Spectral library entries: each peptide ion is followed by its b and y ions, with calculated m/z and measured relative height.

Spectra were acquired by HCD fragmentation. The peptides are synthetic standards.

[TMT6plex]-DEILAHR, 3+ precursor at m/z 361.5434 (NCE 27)
175.119	1 (y1)
248.653	15 (y4²⁺)
305.195	4 (y5²⁺)
312.178	7 (y2)
345.197	22 (b1)
383.215	8 (y3)
474.240	100 (b2)
496.299	58 (y4)
587.324	35 (b3)
609.383	3 (y5)

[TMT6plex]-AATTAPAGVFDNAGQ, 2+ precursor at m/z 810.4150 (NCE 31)
147.076	20 (y1)
204.098	17 (y2)
275.135	9 (y3)
301.207	6 (b1)
372.244	9 (b2)
389.178	4 (y4)
473.292	11 (b3)
504.205	2 (y5)
574.340	29 (b4)
645.377	100 (b5)
651.273	5 (y6)
742.430	3 (b6)
813.467	22 (b7)
870.488	43 (b8)
969.557	44 (b9)
975.453	6 (y10)
1116.625	10 (b10)
1231.652	9 (b11)
1345.695	4 (b12)
1416.732	2 (b13)
1473.754	2 (b14)

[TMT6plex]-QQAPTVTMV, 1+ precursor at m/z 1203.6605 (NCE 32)
249.127	1 (y2)
350.174	1 (y3)
358.229	34 (b1)
486.287	76 (b2)
557.324	100 (b3)
647.343	6 (y6)
654.377	4 (b4)
718.380	3 (y7)
755.425	27 (b5)
846.439	1 (y8)
854.493	29 (b6)
955.541	21 (b7)
1086.582	9 (b8)

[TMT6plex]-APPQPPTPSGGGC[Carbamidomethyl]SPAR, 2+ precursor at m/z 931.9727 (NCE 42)
175.119	24 (y1)
246.156	2 (y2)
301.207	100 (b1)
343.209	18 (y3)
398.260	28 (b2)
430.241	9 (y4)
473.214	25 (y10²⁺)
495.313	2 (b3)
523.738	5 (y11²⁺)
572.264	3 (y12²⁺)
620.791	65 (y13²⁺)
623.371	21 (b4)
647.293	4 (y6)
704.314	7 (y7)
761.336	16 (y8)
781.873	8 (y16²⁺)
848.368	12 (y9)
945.421	50 (y10)
1046.468	8 (y11)
1143.521	28 (y12)
1240.574	52 (y13)
1368.632	3 (y14)
1465.685	9 (y15)
1562.738	8 (y16)

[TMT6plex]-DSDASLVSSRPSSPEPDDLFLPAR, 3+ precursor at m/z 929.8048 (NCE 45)
175.119	75 (y1)
246.156	5 (y2)
343.209	51 (y3)
345.197	41 (b1)
432.229	12 (b2)
456.293	17 (y4)
547.256	100 (b3)
603.361	13 (y5)
618.293	38 (b4)
624.325	7 (b10²⁺)
705.325	95 (b5)
716.445	89 (y6)
759.883	7 (b13²⁺)
808.410	2 (b14²⁺)
818.409	60 (b6)
831.472	49 (y7)
872.931	23 (b15²⁺)
917.478	26 (b7)
946.499	6 (y8)
978.971	11 (b17²⁺)
1004.510	10 (b8)
1036.484	43 (b18²⁺)
1043.552	42 (y9)
1091.542	4 (b9)
1093.026	2 (b19²⁺)
1121.079	2 (y21²⁺)
1172.595	3 (y10)
1269.647	16 (y11)
1356.679	4 (y12)
1540.764	13 (y14)